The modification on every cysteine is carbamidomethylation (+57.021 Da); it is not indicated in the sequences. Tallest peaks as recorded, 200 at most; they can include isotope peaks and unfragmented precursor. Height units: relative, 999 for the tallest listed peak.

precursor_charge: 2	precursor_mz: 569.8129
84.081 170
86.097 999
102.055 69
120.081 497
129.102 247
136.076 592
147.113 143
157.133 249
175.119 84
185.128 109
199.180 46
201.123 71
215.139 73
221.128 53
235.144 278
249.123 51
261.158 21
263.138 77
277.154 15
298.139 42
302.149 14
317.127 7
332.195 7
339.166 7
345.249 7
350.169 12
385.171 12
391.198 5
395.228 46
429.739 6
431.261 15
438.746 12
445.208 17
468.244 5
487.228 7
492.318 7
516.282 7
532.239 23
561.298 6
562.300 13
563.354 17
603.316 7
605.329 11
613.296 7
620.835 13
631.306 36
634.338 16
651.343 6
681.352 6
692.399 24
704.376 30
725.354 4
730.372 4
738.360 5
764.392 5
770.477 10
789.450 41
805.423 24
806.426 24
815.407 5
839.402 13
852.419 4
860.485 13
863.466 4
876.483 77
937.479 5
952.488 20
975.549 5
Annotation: y1+ +K at 147.11; y3+ +VV at 345.25; y4+ +F at 492.32; y5+ +A at 563.35; y6+ +E at 692.40; y7+ +P at 789.45; y7++ at 395.23; y8+ +S at 876.48; y8++ at 438.75; y9+ +V at 975.55; b2+ +YV at 263.14; b3+ +S at 350.17; y1-H2O+ at 129.10; y8-H2O++ at 429.74; a2+ at 235.14; precursor-NH3++ at 561.30; internal PEA at 298.14; internal SPEA at 385.17; internal PEAF at 445.21; imm K-NH3 at 84.08; imm E at 102.06; imm F at 120.08; imm Y at 136.08
Best hit: YVSPEAFVVK [0.99]
Molecular formula: C55H83N11O15
Calculated mass: 1137.6070 Da
Precursor neutral mass: 1137.611 Da

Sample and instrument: Proteolytic enzyme: trypsin. Mass spectrometer used: Q Exactive HF.